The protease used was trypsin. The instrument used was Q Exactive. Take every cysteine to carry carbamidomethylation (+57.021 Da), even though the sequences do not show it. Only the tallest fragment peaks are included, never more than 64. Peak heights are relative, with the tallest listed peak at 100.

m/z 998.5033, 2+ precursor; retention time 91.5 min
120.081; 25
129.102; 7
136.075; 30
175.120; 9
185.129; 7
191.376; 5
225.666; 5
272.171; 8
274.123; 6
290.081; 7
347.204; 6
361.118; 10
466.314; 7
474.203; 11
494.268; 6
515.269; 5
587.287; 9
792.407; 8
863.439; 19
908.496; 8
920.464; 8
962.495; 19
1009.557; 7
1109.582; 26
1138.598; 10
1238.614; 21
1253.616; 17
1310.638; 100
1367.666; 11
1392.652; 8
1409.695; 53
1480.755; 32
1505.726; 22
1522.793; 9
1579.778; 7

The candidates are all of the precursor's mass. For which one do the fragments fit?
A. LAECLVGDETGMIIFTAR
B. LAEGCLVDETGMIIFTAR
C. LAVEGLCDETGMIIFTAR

Answer: A

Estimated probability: 0.90
Interpreted peaks: 120.081 -> immonium F, 175.120 -> y1, 185.129 -> b2, 274.123 -> int(CL), 290.081 -> int(EC), 347.204 -> y3, 361.118 -> int(AEC), 474.203 -> b4, 494.268 -> y4, 587.287 -> b5, 908.496 -> y8, 1009.557 -> y9, 1138.598 -> y10, 1253.616 -> y11, 1310.638 -> y12, 1409.695 -> y13, 1522.793 -> y14